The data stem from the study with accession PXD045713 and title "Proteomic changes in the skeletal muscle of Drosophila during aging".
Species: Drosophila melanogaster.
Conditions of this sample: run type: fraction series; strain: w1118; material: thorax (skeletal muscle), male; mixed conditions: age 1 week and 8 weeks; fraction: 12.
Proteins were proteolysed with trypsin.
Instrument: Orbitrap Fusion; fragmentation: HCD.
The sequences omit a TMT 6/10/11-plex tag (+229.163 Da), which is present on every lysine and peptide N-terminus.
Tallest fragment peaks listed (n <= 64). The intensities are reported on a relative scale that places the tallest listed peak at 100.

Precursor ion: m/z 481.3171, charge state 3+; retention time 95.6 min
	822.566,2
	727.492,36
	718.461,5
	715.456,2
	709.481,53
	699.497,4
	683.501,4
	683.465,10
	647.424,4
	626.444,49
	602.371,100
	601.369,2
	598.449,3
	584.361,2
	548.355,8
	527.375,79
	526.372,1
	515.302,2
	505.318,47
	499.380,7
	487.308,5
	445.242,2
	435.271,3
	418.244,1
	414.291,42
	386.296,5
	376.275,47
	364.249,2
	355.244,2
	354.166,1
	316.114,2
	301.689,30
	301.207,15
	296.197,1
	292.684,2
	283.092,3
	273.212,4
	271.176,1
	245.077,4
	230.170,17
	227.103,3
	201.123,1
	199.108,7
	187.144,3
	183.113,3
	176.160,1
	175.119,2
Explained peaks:
- 376.275: y1
- 505.318: y2
- 602.371: y3
- 301.689: y3^2+
- 715.456: y4
- 301.207: b1
- 414.291: b2
- 527.375: b3
- 626.444: b4
- 727.492: b5
- 487.308: y2-H2O
- 584.361: y3-H2O
- 292.684: y3-H2O^2+
- 709.481: b5-H2O
- 822.566: b6-H2O
- 273.212: a1
- 386.296: a2
- 499.380: a3
- 598.449: a4
- 699.497: a5
- 183.113: VT-H2O internal
- 199.108: PE-CO internal
- 201.123: VT internal
- 227.103: PE internal
- 230.170: tag ion
Best hit: ALLVTIPEK (confidence 99%)
Modified residues: only the fixed ones
Molecular formula: C62[13C]8H122N12[15N]2O17
Calculated monoisotopic mass: 1440.9321 Da
Intensity explained: 90%
Bond coverage: 8 of 8
Residues whose order the peaks leave open: none